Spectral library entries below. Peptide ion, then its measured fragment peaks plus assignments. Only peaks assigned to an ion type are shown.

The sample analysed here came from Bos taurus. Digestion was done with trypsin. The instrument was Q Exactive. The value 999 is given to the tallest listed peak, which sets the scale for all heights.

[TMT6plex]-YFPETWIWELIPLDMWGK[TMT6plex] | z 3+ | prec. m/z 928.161
102.055 61 Imm-E
120.081 187 Imm-F
136.076 181 Imm-Y
159.092 999 Imm-W
230.170 405 whole tag
288.133 56 int(TW)
300.171 61 int(WI)
316.129 153 int(WE)
326.171 198 int(PLD)
376.275 218 y1
393.236 67 b1
429.213 78 int(IWE)
433.297 264 y2
540.300 155 b2
619.376 184 y3
750.420 152 y4
766.395 116 b4
849.432 114 b5-H2O
865.444 99 y5
867.442 284 b5
1025.523 54 a6
1053.523 286 b6
1075.581 564 y7
1166.606 281 b7
1481.739 47 b9
ID confidence: confident

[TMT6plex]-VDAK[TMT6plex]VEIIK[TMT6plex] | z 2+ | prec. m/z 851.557
230.170 999 whole tag
376.275 461 y1
489.360 64 y2
550.841 37 b6++
602.443 65 y3
731.486 76 y4
830.554 45 y5
872.568 68 b4
971.635 61 b5
1100.673 97 b6
1213.764 52 b7
1326.849 45 b8
ID confidence: confident

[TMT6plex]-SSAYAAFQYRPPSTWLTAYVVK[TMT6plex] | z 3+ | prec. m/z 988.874
101.072 70 Imm-Q
120.081 335 Imm-F
136.076 425 Imm-Y
159.092 152 Imm-W
230.171 999 whole tag
317.203 104 b1
376.277 555 y1
404.235 84 b2
475.274 98 b3
475.348 175 y2
574.413 78 y3
638.335 93 b4
687.858 116 b10++
709.374 102 b5
737.480 60 y4
780.412 134 b6
795.958 66 y12++
927.480 58 b7
1028.527 62 b16++
1114.571 75 b18++
1196.101 84 b19++
1245.661 81 b20++
ID confidence: confident